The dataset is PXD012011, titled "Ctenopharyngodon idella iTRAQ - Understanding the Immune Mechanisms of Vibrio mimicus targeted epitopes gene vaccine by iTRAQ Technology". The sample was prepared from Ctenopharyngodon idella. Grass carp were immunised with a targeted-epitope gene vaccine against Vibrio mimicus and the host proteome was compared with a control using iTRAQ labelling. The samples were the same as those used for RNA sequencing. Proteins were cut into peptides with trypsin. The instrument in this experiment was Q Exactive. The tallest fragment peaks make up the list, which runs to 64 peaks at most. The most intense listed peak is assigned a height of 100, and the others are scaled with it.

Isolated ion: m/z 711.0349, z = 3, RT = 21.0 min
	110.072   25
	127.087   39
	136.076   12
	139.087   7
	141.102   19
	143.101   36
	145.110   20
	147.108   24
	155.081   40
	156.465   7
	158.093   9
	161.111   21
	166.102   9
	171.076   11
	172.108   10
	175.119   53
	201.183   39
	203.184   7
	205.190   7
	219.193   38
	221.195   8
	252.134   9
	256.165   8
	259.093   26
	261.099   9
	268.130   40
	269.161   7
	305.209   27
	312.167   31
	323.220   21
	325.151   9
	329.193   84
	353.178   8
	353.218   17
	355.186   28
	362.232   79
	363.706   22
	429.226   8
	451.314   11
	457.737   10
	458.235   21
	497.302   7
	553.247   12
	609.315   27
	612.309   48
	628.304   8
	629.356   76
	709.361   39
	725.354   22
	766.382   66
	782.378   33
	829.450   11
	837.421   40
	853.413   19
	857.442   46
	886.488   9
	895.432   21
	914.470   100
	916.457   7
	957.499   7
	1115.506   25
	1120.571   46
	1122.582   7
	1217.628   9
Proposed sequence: [iTRAQ8plex]-GPP[Oxidation]GPMGPP[Oxidation]GLAGPPGEPGR (70%)
Peak identities: 127.087: GP-CO internal; 155.081: GP internal; 158.093: y1-NH3; 171.076: P[Oxidation]G internal; 175.119: y1; 252.134: GPP internal; 268.130: PP[Oxidation]G internal; 312.167: y3-NH3; 325.151: GPP[Oxidation]G internal; 329.193: y3; 355.186: y7^2; 362.232: b1; 458.235: y4; 553.247: PP[Oxidation]GPMG internal; 609.315: y13^2; 612.309: y6; 629.356: b4; 709.361: y7; 766.382: y8; 829.450: a6; 837.421: y9; 857.442: b6; 914.470: b7; 1120.571: y12; 1217.628: y13